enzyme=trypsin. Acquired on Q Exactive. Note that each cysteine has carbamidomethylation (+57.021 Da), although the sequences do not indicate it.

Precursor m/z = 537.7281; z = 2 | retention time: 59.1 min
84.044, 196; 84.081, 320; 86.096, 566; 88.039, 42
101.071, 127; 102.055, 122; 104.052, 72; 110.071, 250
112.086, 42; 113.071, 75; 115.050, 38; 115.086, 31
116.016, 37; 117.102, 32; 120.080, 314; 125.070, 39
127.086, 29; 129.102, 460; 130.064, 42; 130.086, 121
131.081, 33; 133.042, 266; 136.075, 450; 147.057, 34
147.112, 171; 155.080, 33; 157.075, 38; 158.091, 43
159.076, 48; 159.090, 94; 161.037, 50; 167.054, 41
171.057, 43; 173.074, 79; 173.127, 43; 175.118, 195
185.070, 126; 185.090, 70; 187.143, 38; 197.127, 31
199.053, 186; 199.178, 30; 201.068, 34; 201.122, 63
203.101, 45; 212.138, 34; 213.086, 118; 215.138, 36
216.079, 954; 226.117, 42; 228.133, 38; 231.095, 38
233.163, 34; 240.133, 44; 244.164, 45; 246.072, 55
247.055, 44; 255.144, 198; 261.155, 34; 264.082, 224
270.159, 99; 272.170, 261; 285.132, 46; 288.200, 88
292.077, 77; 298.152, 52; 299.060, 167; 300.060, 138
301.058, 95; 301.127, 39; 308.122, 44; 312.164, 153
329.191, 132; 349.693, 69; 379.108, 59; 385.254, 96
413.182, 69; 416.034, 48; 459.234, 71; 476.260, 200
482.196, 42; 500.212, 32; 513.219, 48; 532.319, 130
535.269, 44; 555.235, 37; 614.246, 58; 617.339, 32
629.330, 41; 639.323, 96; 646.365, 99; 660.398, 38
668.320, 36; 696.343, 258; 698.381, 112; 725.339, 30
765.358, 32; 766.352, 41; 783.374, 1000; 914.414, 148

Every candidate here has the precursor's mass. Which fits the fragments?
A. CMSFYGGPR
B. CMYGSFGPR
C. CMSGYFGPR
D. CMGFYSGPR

Select C (CMSGYFGPR).

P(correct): 99%
Peaks accounted for: 104.052 (M immonium), 112.086 (R-17 immonium), 120.080 (F immonium), 133.042 (a_1), 136.075 (Y immonium), 158.091 (y_1-17), 175.118 (y_1), 255.144 (y_2-17), 264.082 (a_2), 272.170 (y_2), 292.077 (b_2), 308.122 (int. SGY), 312.164 (y_3-17), 329.191 (y_3), 379.108 (b_3), 459.234 (y_4-17), 476.260 (y_4), 639.323 (y_5), 696.343 (y_6), 765.358 (y_7-18), 766.352 (y_7-17), 783.374 (y_7), 914.414 (y_8)